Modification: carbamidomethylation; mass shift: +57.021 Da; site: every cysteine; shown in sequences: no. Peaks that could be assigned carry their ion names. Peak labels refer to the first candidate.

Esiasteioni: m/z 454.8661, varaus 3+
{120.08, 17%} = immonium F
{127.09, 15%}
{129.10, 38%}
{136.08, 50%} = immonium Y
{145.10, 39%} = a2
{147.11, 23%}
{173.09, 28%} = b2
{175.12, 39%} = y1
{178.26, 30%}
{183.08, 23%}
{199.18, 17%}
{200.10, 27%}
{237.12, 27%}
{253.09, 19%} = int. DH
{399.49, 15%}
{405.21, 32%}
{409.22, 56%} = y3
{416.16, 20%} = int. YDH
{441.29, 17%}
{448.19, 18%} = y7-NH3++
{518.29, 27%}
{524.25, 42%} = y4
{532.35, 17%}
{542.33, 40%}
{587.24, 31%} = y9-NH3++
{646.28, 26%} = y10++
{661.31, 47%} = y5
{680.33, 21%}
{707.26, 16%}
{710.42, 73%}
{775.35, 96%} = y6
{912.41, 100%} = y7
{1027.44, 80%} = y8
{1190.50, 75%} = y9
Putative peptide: ATYDHNHDSFR, probability 0.99
Formula: C58H79N19O20; Error: +1.2 ppm; Intensity explained: 63%; Species: Drosophila melanogaster; Neutral mass: 1361.576 Da; Residues whose order the peaks leave open: S9-F10

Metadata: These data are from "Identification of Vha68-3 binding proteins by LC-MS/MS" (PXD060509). Organism: Drosophila melanogaster. Sample conditions: strain: S2 cell line; material: cells; extract: anti-HA immunoprecipitate, in-gel digest. The protease here was trypsin. Run on Orbitrap Fusion Lumos. Fragment peaks have been charge-reduced to 1+ wherever their charge could be determined.